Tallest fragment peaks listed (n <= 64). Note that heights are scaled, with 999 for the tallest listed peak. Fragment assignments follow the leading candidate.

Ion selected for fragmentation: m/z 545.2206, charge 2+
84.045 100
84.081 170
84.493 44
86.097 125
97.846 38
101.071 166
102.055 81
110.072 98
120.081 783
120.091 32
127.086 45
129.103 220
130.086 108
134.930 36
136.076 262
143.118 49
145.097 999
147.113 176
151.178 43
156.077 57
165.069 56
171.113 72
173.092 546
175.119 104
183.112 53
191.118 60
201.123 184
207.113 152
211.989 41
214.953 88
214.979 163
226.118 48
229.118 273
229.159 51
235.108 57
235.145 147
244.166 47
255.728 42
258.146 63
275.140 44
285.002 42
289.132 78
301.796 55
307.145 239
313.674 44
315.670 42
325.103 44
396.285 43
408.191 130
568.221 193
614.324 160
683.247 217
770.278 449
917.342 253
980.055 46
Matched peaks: 84.081 immonium K-17, 120.081 immonium F, 129.103 y1-18, 130.086 y1-17, 145.097 a2, 147.113 y1, 173.092 b2, 207.113 internal FS-28, 235.108 internal FS, 289.132 y2-18, 307.145 y2, 408.191 y3, 568.221 y4, 683.247 y5, 770.278 y6, 917.342 y7
Rank 1: TAFSDC[Carbamidomethyl]TC[Carbamidomethyl]K, probability 99%
Modifications: carbamidomethylation on C6 and carbamidomethylation on C8 | Molecular formula: C43H68N12O17S2 | Monoisotopic mass: 1088.4267 Da | Precursor error: -0.0 ppm | Share of listed intensity explained: 60% | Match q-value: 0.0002 | Source protein: ADP-ribosylation factor-related protein 1 (Arfrp1, Q8BXL7) | Species: Mus musculus | Observed mass: 1088.427 Da | Residues the ladder does not order: T1-A2

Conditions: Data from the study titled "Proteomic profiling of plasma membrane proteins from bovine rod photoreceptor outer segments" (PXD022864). The study's record names Bos taurus and Mus musculus. Conditions of this sample: material: retina serial section; section number: 4. Enzymatic digestion was performed using trypsin. Fragmentation by HCD; spectra measured on Q Exactive HF.